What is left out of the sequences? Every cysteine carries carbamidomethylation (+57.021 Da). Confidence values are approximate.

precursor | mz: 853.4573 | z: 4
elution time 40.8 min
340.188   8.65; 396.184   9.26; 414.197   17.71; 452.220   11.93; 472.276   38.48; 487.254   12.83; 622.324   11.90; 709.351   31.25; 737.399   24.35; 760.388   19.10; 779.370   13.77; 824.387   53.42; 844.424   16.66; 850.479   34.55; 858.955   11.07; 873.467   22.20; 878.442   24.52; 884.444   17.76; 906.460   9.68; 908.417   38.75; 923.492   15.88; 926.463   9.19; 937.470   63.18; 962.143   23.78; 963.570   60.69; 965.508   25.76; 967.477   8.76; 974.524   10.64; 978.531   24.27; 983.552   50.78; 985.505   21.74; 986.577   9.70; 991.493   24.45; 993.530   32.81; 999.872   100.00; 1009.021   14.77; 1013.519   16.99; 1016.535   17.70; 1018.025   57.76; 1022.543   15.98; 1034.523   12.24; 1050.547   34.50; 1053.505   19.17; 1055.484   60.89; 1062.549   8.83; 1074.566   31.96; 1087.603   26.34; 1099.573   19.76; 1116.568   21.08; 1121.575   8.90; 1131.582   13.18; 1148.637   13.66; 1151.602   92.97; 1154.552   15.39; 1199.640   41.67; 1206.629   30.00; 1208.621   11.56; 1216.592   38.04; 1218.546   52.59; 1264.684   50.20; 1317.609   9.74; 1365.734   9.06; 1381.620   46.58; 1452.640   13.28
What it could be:
* LDGQPELFIHIIPDKTNNTLTIIDSGIGM[Oxidation]TK - 0.99
Formula: C151H248N38O49S
Theoretical neutral mass: 3409.7803 Da
Intensity explained: 44%
Cleavages seen: 14 of 30
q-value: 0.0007
Measured neutral mass: 3409.800 Da
Order taken from the database: L1-Q4, P5-I9, H10-I11, D14-N18, G26-I27, G28-K31
Fragment matches:
y4: 452.220
y6 +GI: 622.324
y7 +S: 709.351
y8 +D: 824.387
y9 +I: 937.470
y10 +I: 1050.547
y11 +T: 1151.602
y12 +L: 1264.684
y13 +T: 1365.734
y19++: 1018.025
y20++ +I: 1074.566
y22++ +HI: 1199.640
y27+++: 999.872
b4: 414.197
b9: 1013.519
b13++: 737.399
y8-CH4SO: 760.388
y9-CH4SO: 873.467
y11-CH4SO: 1087.603
y19-H2O++: 1009.021
b4-H2O: 396.184
internal PEL: 340.188
internal PELF: 487.254
Probable co-eluting peptide: ALAAYYFGSEEAM[Oxidation]IR, charge 2, m/z 854.41; its peaks: y8 908.417, y9 1055.484, y10 1218.546, y11 1381.620, y12 1452.640

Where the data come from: The sample was prepared from Arabidopsis thaliana. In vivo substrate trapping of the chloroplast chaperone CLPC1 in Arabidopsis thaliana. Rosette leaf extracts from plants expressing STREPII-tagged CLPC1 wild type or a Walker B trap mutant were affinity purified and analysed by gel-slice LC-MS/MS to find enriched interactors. The sample: material: rosette leaf, StrepTactin affinity eluate. Peptides were generated by digestion with trypsin. Source instrument: Q Exactive.